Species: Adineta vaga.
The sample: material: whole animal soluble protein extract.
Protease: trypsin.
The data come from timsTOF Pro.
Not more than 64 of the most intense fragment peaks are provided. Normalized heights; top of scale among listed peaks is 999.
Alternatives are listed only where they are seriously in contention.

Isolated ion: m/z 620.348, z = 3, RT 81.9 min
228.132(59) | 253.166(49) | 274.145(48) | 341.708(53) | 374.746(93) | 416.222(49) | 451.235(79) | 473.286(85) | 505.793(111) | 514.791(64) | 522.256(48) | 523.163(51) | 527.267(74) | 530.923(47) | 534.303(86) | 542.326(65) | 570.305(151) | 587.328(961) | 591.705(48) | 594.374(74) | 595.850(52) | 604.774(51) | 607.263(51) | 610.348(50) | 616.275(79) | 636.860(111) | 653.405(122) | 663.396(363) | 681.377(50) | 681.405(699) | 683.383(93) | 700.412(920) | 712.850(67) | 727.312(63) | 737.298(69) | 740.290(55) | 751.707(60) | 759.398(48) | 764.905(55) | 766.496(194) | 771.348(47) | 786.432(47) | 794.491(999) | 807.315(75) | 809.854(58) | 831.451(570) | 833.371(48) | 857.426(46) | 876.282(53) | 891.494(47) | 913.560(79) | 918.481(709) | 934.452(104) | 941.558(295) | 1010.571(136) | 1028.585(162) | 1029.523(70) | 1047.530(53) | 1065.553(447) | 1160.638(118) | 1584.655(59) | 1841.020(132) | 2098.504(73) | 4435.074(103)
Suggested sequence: LRPLNSLFSMLNQGIR (high, 99%)
Chemical formula: C82H139N25O22S; Monoisotopic mass: 1858.0247 Da; Measured neutral mass: 1858.022 Da; Order not fixed by the main ion series: L1-N5, Q13-G14, I15-R16
Annotated peaks: {"473.286": "y4", "587.328": "y5", "700.412": "y6", "831.451": "y7", "918.481": "y8", "1065.553": "y9", "594.374": "b5", "681.405": "b6", "794.491": "b7", "941.558": "b8", "1028.585": "b9", "514.791": "b9^2", "636.860": "b11^2", "786.432": "b14^2", "570.305": "y5-17", "683.383": "y6-17", "451.235": "y8-17^2", "1047.530": "y9-18", "1160.638": "y10-18", "253.166": "b2-17", "663.396": "b6-18", "1010.571": "b9-18", "505.793": "b9-18^2", "766.496": "a7", "913.560": "a8", "228.132": "int(LN)"}